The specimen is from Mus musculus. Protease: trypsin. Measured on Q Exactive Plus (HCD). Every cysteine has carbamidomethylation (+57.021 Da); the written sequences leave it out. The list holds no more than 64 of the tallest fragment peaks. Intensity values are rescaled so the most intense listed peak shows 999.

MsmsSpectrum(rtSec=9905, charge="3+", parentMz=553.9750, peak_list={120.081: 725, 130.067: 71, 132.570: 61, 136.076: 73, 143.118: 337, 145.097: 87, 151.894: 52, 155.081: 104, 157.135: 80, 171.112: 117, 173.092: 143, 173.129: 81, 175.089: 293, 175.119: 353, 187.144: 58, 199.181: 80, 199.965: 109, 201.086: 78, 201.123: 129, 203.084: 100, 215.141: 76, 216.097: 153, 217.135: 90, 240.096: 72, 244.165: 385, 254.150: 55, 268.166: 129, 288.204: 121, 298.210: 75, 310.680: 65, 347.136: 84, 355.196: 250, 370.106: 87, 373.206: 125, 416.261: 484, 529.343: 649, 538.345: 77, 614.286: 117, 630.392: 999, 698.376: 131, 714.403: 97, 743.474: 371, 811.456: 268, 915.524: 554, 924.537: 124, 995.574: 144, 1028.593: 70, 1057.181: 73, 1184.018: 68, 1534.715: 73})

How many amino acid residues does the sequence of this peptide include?
Number of residues: 15.

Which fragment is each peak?
175.119 [y1], 288.204 [y2], 416.261 [y3], 529.343 [y4], 630.392 [y5], 743.474 [y6], 915.524 [y8], 1028.593 [y9], 173.092 [b2], 373.206 [b4], 155.081 [b2-H2O], 268.166 [b3-H2O], 355.196 [b4-H2O], 614.286 [b6-H2O], 145.097 [a2], 143.118 [internal LG-CO], 171.112 [internal LG], 173.129 [internal LS-CO], 187.144 [internal TL-CO], 201.123 [internal LS], 215.141 [internal TL], 216.097 [internal SQ], 347.136 [internal SQM]

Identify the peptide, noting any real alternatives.
ATLSQMLGDLTLQLR (confidence 0.99)

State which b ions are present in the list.
b2 and b4.

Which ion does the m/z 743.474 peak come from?
Peak m/z 743.474 -> y6: the last 6 residues (LTLQLR), charge 1+.

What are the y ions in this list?
y1, y2, y3, y4, y5, y6, y8 and y9.

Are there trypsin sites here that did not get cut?
No missed cleavages.